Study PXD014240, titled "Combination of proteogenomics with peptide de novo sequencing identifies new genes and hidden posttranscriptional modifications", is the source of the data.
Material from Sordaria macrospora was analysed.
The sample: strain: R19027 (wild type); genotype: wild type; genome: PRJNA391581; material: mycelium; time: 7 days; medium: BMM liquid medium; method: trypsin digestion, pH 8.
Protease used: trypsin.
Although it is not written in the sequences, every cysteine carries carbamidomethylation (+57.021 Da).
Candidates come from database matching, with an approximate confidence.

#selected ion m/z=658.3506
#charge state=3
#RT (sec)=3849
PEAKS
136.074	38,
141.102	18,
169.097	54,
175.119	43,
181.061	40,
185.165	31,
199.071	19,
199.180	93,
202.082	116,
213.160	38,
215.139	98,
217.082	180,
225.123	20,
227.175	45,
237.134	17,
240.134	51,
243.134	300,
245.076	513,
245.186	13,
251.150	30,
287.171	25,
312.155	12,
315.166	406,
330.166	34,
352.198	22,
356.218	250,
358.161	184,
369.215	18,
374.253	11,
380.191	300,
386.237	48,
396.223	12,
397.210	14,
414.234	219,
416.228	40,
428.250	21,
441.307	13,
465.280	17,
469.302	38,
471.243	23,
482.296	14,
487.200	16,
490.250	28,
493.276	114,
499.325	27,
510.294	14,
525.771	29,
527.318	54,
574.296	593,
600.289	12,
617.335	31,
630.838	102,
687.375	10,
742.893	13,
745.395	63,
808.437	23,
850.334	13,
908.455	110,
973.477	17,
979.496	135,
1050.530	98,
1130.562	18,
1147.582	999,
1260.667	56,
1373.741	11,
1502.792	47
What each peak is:
175.119 → y1
374.253 → y3
617.335 → y5
745.395 → y6
908.455 → y7
979.496 → y8
490.250 → y8^2+
1050.530 → y9
525.771 → y9^2+
1147.582 → y10
574.296 → y10^2+
1260.667 → y11
630.838 → y11^2+
1373.741 → y12
687.375 → y12^2+
1502.792 → y13
808.437 → y14^2+
245.076 → b2
358.161 → b3
471.243 → b4
600.289 → b5
1130.562 → y10-17
742.893 → y13-18^2+
217.082 → a2
330.166 → a3
141.102 → int. PA-28
169.097 → int. PA
199.180 → int. II-28
215.139 → int. EI-28
225.123 → int. EI-18
227.175 → int. II
240.134 → int. PAA
243.134 → int. EI
356.218 → int. EII
469.302 → int. IIEI
136.074 → imm Y
Potential peptides:
#1 DEIIEIIPAAYQNEAKR (0.99)
Elemental formula: C87H141N23O29
Matched intensity: 72%
Backbone bonds with an ion: 13 of 16
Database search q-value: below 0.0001
Species: Sordaria macrospora
Neutral mass: 1972.030 Da
Order not shown by the fragments: D1-E2, N13-E14, A15-K16